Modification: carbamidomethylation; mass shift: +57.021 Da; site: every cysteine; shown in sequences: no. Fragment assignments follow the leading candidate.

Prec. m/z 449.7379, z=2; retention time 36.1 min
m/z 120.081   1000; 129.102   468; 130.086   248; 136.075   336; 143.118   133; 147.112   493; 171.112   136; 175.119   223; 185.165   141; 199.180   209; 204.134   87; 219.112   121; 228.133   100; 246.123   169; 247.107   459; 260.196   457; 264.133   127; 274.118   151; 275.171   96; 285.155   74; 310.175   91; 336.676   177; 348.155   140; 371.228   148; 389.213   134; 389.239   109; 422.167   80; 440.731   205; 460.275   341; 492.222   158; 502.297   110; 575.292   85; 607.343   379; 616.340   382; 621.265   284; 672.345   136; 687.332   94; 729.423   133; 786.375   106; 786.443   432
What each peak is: imm. F (120.08) | y1-H2O (129.10) | y1-NH3 (130.09) | imm. Y (136.08) | y1 (147.11) | internal FA (219.11) | y2 (260.20) | a2 (264.13) | b2-H2O (274.12) | internal FAE (348.16) | y3-H2O (371.23) | y3 (389.24) | b3-NH3 (422.17) | precursor-H2O 2+ (440.73) | y4 (460.28) | b4-H2O (492.22) | y5 (607.34) | b5-H2O (621.27)
Best candidate: QYFAELK - secure, 99%
Chemical formula: C43H63N9O12
Monoisotopic mass: 897.4596 Da
Error: +1.8 ppm
Share of listed intensity explained: 59%
Cleavages seen: 5 of 6
Protein: Unconventional myosin-Ie-like isoform X1 (LOC116292178, A0A6P8HFW3)
Residues: 709-715
Measured neutral mass: 897.461 Da
Looks chimeric with: LGINLNAGK (2+, m/z 450.27): b2 (171.11) | y2 (204.13) | y3 (275.17) | y4 (389.21) | y5 (502.30) | y6 (616.34) | y7 (729.42) | y8 (786.44)

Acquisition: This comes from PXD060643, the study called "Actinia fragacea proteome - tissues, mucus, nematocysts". The sample comes from Actinia fragacea. Conditions of this sample: material: nematocysts; extract: SDT buffer protein extract, trypsin digest. Enzymatic digestion was performed using trypsin. Measured on Q Exactive HF.